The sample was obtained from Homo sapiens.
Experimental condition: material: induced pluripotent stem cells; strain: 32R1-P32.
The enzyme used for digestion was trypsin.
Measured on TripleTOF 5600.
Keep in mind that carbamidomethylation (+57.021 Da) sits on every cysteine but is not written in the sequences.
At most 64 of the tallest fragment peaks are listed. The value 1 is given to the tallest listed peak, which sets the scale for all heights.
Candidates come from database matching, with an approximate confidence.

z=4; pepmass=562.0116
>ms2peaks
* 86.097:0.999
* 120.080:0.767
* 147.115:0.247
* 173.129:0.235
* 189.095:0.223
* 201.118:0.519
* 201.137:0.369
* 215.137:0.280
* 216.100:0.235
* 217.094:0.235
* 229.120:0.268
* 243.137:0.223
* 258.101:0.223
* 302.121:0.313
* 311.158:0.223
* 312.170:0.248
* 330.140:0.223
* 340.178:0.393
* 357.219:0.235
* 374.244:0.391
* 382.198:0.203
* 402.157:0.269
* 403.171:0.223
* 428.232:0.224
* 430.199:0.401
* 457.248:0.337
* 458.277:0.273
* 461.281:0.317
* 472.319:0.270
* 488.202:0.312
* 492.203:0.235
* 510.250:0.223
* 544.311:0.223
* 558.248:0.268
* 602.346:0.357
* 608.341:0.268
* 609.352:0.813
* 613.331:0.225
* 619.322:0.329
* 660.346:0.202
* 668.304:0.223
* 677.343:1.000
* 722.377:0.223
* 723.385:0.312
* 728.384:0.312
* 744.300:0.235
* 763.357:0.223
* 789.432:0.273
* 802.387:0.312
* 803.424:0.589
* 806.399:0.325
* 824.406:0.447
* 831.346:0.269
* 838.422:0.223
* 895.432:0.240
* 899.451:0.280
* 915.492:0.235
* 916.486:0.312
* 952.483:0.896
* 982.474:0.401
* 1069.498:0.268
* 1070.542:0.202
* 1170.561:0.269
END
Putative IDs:
1. DLNSQADSLMTSSAFDTSQVK - 0.99
Modifications: none | Monoisotopic mass: 2244.0216 Da | Error: -1.9 ppm | Matched intensity: 34% | Cleavages seen: 11 of 20 | Protein match: Spectrin alpha chain, non-erythrocytic 1 (SPTAN1, Q13813) | Species: Homo sapiens | Neutral mass: 2244.017 Da | Residues the ladder does not order: D1-L2, N3-S4, A6-S8, L9-M10, S13-A14, D16-S18, Q19-V20
Annotation:
- 677.343: y6+
- 86.097: immonium L/I
- 120.080: immonium F
- 824.406: y7+
- 430.199: b4+
- 982.474: y9+
- 374.244: y3+
- 806.399: y7-H2O+
- 831.346: b8+
- 1170.561: y11+
- 229.120: b2+
- 558.248: b5+
- 1069.498: y10+
- 147.115: y1+
- 357.219: y3-NH3+
- 330.140: int. NSQ
- 544.311: y5-H2O+